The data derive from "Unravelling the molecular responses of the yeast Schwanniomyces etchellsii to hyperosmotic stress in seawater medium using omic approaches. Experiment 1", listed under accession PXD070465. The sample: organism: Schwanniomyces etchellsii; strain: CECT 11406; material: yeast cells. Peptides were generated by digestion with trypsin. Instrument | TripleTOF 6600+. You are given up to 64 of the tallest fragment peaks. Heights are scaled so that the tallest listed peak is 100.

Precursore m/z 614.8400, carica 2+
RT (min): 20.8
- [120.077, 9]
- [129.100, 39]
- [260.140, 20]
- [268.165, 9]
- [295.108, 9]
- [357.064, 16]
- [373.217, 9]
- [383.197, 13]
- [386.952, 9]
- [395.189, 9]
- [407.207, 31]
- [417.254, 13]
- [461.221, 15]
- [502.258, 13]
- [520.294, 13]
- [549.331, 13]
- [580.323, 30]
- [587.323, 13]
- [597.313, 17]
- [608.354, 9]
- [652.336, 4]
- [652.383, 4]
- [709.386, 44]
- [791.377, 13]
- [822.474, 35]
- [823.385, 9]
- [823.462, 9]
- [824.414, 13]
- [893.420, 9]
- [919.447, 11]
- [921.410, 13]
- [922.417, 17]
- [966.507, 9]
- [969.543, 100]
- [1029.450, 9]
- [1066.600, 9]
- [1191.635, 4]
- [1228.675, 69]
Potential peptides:
1) MKFITTNFVK	90%
Formula: C58H93N13O14S | Calculated monoisotopic mass: 1227.6686 Da | Intensity explained: 53% | Observed mass: 1227.665 Da
Marked peaks: 969.543 is y8+, 1228.675 is prec+, 709.386 is y6+, 129.100 is y1-H2O+, 822.474 is y7+, 407.207 is b3+, 260.140 is b2+, 520.294 is b4+, 549.331 is y9++